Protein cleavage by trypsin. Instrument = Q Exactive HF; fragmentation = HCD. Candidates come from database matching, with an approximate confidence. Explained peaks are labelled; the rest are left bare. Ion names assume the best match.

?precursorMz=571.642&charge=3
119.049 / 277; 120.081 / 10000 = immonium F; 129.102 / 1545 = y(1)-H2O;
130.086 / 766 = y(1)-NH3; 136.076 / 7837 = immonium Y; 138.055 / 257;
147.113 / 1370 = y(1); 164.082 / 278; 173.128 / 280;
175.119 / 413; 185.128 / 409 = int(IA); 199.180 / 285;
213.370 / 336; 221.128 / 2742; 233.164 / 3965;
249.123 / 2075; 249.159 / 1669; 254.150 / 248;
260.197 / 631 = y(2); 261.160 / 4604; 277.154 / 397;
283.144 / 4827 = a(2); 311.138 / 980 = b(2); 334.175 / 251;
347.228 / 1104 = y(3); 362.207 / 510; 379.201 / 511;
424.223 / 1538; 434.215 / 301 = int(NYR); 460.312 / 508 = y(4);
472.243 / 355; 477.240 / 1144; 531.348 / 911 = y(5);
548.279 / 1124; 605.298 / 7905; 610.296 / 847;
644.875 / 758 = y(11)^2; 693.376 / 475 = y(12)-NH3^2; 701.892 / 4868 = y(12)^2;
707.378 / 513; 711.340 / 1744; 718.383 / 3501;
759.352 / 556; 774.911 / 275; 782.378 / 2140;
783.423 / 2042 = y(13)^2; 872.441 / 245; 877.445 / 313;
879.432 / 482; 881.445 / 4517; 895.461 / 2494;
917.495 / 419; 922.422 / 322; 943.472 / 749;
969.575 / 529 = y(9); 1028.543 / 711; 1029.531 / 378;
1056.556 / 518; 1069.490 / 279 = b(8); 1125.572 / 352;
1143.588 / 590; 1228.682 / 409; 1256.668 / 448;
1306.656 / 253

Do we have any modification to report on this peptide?
Modifications to report: none.

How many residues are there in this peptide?
The peptide has 14 residues.

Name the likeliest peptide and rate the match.
#1 FYNYRPNNIALSLK [confident]

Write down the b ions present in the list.
b2 and b8.

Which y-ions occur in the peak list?
y1, y2, y3, y4, y5, y9, y11, y12 and y13.

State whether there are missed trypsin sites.
No, none.